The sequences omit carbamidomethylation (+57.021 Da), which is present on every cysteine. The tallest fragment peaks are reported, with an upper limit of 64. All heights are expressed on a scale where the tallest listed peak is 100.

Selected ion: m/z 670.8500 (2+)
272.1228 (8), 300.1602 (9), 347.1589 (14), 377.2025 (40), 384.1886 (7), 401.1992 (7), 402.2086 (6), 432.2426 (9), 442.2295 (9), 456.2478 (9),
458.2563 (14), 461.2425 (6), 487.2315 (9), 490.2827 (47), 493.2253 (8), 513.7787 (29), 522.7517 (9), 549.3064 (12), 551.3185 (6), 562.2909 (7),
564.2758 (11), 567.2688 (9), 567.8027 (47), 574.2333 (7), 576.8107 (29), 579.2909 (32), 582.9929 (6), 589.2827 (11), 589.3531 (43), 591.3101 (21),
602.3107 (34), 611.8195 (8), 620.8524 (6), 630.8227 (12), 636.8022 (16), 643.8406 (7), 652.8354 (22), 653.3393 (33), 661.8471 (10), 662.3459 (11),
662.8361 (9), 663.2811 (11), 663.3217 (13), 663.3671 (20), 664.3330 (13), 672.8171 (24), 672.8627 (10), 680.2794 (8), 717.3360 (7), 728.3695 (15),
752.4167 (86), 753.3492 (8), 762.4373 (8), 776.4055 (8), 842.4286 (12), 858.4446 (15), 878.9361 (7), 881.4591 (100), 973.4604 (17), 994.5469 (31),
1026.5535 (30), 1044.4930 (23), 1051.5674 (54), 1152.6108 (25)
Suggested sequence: TTSGLEYVITEK (85%); or TSTGLEYVITEK (15%)
The peaks leave doubt about the order of one residue pair.
Modifications: none | Precursor mass error: -1.2 ppm | Bonds covered: 7 of 11 | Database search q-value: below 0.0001 | Precursor neutral mass: 1339.685 Da | Order taken from the database: T1-S3, T10-K12
Peak labels, taking the likeliest candidate:
- 881.4591: y7
- 752.4167: y6
- 1051.5674: y9
- 490.2827: y4
- 589.3531: y5
- 377.2025: y3
- 994.5469: y8
- 347.1589: b4
- 662.3459: precursor-H2O(2+)+i
- 589.2827: b6
- 661.8471: precursor-H2O(2+)
- 442.2295: b5-H2O
- 611.8195: y11-NH3(2+)
- 272.1228: b3-H2O

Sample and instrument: The biological source of the sample is Flavobacterium sp. F52. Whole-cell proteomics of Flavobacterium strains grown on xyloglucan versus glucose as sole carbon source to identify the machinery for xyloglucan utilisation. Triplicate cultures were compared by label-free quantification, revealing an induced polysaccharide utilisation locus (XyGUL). Sample conditions: material: whole cells; medium: minimal A medium with glucose. Digested with trypsin. Spectra were acquired on Orbitrap Fusion.